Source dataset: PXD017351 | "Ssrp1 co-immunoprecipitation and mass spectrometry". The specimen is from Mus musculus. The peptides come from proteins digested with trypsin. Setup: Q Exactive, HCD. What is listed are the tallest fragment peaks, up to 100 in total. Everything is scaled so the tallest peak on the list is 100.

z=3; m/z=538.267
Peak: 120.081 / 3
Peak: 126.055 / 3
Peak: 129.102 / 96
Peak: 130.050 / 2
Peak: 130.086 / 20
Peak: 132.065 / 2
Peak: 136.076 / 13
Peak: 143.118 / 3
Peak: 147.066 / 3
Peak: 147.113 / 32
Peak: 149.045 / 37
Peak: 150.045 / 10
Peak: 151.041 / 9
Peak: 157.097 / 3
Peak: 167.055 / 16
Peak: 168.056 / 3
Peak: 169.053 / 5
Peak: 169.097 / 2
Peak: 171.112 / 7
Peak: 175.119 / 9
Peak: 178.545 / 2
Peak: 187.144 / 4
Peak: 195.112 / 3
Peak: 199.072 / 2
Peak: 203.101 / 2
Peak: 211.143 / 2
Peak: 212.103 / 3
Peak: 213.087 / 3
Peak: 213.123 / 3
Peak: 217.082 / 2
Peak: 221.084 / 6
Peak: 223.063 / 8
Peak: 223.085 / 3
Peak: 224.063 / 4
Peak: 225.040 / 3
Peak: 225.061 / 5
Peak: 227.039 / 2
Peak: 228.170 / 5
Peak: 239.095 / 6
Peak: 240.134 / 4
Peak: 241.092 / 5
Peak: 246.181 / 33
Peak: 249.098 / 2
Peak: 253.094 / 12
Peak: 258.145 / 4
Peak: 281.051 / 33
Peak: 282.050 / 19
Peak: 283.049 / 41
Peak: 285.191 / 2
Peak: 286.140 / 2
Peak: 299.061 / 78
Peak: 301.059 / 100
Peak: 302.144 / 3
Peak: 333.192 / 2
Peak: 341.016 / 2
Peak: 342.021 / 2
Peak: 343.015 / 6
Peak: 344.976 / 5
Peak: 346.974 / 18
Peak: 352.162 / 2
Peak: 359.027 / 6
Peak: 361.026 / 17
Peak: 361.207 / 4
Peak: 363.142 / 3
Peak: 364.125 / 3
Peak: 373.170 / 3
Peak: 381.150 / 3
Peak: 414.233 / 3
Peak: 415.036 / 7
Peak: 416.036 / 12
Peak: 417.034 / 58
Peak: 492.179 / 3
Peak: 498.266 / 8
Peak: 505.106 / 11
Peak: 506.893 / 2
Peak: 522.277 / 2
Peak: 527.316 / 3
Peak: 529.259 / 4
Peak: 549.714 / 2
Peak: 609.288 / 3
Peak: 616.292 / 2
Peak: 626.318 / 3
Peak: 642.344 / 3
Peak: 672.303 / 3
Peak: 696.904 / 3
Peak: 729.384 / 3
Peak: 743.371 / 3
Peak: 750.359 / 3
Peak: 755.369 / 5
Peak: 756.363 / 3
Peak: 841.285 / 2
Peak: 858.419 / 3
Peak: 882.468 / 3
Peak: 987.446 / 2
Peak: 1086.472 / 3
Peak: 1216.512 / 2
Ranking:
#1 LGVKEDSEEQHDVK (prob. 0.99)
Modifications: none
Matched intensity: 26%
Bond coverage: 12 of 13
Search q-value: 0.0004
Protein: Homeobox protein Rhox5 (Rhox5, P52651)
Protein's organism: Mus musculus
Observed mass: 1611.779 Da
Residues whose order the peaks leave open: K4-E5
Fragment matches: y1-H2O = 129.102, y1-NH3 = 130.086, a2 = 143.118, y1 = 147.113, b2 = 171.112, y2-H2O = 228.170, y2 = 246.181, y3 = 361.207, y4 = 498.266, b5 = 527.316, y5-NH3 = 609.288, y5 = 626.318, b6 = 642.344, y11++ = 672.303, b7 = 729.384, y13++ = 750.359, y6 = 755.369, b8 = 858.419, b9 = 987.446, y9 = 1086.472